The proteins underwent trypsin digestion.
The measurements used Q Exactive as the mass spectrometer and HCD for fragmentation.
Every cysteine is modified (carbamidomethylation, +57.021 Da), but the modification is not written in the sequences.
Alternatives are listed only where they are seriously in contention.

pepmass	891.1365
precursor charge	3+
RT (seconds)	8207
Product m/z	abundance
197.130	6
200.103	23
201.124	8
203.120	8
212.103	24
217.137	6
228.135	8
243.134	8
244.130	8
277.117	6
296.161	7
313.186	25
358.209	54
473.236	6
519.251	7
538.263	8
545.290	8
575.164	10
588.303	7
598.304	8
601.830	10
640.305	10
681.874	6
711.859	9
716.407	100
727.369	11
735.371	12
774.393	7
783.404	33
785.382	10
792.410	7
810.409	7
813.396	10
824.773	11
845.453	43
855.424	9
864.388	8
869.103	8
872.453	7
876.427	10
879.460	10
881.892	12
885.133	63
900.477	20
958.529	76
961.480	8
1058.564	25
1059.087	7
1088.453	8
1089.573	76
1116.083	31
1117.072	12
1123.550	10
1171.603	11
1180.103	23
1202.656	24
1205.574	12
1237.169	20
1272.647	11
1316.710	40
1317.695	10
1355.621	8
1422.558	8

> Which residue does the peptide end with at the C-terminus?
Lysine [K].

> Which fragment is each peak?
716.407 = y(6), 845.453 = y(7) +E, 958.529 = y(8) +I, 1089.573 = y(9) +M, 545.290 = y(9)²⁺, 1202.656 = y(10) +I, 601.830 = y(10)²⁺, 1316.710 = y(11) +N, 900.477 = y(15)²⁺, 1058.564 = y(18)²⁺ +TSK, 1116.083 = y(19)²⁺ +D, 1180.103 = y(20)²⁺ +Q, 824.773 = y(21)³⁺ +L, 200.103 = b(2) +QA, 313.186 = b(3) +L, 872.453 = b(8), 735.371 = b(13)²⁺, 1171.603 = y(20)-NH3²⁺, 296.161 = b(3)-NH3, 538.263 = b(5)-H2O, 640.305 = b(6)-NH3, 855.424 = b(8)-NH3, 783.404 = b(14)-NH3²⁺, 885.133 = p-H2O³⁺, 228.135 = LN internal, 243.134 = IE internal, 598.304 = PCLLN internal

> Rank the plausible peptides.
QALQDTSKPCLLNIMIEPQSTRK
Assignment confidence: 99%
Lower-ranked matches: none in contention